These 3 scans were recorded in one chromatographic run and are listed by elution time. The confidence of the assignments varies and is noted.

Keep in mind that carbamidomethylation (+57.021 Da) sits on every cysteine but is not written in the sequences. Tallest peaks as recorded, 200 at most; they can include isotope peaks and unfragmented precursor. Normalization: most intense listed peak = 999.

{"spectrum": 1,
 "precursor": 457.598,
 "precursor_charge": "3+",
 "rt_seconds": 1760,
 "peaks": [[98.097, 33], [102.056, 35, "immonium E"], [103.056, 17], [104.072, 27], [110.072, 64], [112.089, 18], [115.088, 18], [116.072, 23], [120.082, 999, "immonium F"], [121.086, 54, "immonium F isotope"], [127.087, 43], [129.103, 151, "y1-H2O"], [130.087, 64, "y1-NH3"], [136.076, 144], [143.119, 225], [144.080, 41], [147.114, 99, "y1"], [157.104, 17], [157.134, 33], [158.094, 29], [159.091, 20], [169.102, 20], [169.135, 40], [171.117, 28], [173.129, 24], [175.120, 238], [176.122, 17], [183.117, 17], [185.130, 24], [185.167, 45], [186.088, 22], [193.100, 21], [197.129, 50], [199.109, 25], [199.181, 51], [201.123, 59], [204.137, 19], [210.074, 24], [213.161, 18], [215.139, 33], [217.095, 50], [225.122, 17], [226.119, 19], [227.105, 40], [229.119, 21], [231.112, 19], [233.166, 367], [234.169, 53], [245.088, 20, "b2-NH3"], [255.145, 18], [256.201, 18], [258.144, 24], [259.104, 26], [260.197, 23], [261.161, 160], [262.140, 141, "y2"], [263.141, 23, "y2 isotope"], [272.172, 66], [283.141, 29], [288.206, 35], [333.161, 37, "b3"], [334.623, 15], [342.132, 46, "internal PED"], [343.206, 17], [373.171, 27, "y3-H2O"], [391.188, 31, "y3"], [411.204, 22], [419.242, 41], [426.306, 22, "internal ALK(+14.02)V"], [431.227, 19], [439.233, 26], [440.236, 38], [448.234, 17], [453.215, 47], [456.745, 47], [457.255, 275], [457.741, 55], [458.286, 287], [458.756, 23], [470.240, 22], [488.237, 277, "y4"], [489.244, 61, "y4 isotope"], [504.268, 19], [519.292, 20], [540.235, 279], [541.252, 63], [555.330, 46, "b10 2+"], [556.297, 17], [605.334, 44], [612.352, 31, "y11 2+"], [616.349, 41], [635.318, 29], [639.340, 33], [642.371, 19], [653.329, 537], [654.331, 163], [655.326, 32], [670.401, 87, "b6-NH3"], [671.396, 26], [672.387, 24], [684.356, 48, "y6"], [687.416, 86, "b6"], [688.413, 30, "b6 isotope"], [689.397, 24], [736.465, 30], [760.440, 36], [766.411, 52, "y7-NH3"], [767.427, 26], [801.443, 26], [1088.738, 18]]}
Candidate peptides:
  FNALK(+14.02)VPVPEDK: 85%
Protein's organism: Homo sapiens; Residues whose order the peaks leave open: N2-A3, L4-V6, P7-V8

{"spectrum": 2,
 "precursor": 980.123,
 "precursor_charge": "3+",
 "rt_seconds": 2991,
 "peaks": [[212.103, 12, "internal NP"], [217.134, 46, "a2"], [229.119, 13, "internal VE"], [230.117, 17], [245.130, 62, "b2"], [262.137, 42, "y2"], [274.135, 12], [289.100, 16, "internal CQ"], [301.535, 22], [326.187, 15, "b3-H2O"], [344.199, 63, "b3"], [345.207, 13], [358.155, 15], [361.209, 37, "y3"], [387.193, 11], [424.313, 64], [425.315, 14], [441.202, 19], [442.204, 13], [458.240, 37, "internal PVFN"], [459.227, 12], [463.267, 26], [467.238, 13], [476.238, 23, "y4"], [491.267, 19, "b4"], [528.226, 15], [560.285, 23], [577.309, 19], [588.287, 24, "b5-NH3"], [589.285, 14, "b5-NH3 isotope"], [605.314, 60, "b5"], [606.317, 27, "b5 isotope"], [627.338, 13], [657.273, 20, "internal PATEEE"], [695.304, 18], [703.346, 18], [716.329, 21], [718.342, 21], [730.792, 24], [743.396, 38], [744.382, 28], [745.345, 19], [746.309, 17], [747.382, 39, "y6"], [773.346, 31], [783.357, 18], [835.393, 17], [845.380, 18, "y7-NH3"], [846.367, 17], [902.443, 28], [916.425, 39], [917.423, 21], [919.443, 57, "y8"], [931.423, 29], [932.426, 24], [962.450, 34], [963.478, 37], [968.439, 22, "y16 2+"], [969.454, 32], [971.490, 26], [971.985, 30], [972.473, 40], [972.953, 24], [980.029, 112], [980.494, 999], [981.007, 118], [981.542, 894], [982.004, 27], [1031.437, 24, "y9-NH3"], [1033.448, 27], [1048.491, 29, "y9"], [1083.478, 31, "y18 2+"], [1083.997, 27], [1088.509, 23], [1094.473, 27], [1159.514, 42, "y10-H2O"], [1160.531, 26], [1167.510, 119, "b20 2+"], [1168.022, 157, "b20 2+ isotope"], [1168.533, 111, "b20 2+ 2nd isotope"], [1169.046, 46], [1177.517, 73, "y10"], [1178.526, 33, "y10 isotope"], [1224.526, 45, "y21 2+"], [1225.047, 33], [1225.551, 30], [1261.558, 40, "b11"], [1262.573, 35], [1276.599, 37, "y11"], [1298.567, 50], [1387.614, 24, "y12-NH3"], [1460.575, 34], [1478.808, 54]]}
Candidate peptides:
  FPVFNPATEEELCQVEEGDK(+14.02)EDVDK: 65%
  FPVFNPATEEELCQVEEGDKE(+14.02)DVDK: 20%
The site of the modification is ambiguous.
Protein's organism: Homo sapiens

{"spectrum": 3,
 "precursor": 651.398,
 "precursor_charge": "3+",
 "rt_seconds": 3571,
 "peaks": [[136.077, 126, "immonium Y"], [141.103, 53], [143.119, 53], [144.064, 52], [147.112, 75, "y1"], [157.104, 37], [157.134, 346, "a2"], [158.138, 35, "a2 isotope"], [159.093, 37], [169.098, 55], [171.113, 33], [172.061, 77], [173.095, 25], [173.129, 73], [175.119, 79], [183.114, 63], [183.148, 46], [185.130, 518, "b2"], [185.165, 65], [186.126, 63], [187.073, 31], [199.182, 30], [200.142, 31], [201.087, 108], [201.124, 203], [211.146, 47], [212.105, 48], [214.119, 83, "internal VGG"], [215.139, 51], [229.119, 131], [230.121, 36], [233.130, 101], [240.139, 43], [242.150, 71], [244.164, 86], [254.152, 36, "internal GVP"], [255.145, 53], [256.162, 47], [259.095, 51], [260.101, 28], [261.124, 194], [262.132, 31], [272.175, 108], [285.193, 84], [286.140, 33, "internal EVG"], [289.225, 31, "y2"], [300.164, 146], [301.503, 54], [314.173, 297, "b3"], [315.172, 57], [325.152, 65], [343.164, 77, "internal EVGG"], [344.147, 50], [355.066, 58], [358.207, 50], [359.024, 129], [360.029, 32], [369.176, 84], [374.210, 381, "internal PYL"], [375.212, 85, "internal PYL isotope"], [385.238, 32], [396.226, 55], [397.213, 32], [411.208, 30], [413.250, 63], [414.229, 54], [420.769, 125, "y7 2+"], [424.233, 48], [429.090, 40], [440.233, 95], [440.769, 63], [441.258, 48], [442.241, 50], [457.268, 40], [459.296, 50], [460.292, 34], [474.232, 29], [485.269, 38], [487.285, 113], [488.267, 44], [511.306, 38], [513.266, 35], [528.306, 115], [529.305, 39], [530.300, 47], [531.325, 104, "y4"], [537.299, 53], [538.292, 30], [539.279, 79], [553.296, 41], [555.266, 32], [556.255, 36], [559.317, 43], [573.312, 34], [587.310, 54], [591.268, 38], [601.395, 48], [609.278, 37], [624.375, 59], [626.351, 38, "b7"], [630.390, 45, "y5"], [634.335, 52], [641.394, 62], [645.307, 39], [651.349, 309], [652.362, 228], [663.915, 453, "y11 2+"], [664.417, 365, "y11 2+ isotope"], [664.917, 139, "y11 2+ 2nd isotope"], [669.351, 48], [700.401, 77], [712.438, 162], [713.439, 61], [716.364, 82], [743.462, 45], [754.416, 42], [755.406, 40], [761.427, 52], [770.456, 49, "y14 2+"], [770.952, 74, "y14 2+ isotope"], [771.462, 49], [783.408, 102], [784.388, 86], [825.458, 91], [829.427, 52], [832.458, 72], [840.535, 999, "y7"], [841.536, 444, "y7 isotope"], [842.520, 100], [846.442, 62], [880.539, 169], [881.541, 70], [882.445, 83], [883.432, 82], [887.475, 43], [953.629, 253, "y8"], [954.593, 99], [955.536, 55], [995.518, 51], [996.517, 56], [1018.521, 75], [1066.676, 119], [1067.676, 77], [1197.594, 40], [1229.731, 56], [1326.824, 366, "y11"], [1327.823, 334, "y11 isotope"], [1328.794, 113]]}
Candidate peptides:
  IAEVGGVPYLLPLVNQK(+14.02)K: 80%
  IAEVGGVPYLLPLVNQKK(+14.02): 5%
The site of the modification is ambiguous.
Protein's organism: Homo sapiens

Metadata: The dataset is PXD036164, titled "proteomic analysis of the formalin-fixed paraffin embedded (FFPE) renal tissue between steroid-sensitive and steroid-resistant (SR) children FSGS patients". The sample was taken from Homo sapiens. Experimental condition: material: kidney biopsy, formalin-fixed paraffin-embedded; clinical group: focal segmental glomerulosclerosis (children). Proteins were subjected to digestion with trypsin. Instrument = Q Exactive HF; fragmentation = HCD.